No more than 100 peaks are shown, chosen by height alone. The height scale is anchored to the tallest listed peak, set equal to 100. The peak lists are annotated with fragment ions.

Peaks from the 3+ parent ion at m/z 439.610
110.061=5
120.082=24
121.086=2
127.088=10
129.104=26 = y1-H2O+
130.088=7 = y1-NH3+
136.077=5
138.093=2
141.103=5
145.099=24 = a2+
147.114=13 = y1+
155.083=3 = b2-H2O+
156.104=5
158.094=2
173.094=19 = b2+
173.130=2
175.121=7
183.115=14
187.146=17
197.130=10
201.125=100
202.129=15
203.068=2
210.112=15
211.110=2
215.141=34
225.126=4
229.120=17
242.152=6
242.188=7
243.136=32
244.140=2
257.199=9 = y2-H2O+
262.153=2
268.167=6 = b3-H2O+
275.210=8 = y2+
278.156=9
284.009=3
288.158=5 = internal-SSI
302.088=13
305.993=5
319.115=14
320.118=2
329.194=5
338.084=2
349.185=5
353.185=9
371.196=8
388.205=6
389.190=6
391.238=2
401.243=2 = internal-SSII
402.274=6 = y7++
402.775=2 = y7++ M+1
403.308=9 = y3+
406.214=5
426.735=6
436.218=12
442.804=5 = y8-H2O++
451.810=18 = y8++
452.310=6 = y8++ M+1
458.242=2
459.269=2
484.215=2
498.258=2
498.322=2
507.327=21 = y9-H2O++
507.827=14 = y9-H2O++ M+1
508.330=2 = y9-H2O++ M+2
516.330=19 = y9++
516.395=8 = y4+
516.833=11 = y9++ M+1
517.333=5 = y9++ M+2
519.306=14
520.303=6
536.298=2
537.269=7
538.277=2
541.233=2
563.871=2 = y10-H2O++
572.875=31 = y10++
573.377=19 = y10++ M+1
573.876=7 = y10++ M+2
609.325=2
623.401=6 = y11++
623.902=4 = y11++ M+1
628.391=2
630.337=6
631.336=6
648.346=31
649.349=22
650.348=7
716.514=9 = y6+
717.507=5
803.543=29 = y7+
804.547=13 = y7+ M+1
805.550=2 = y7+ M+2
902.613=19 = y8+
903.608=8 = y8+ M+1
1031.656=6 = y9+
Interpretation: ATLEVSSIIKKK
Assignment confidence: 0.99
Modifications: none | Molecular formula: C59H109N15O18 | Calculated monoisotopic mass: 1315.8075 Da | Backbone bonds with an ion: 10 of 11 | Protein: ADP-ribosylation factor GTPase-activating protein 3 (ARFGAP3, Q9NP61) | Location: 206-217 | Organism: Homo sapiens | Stretches of unproven order: S7-I8

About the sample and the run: The sample material stems from Homo sapiens. Proteins were digested with trypsin. Fragmentation = HCD.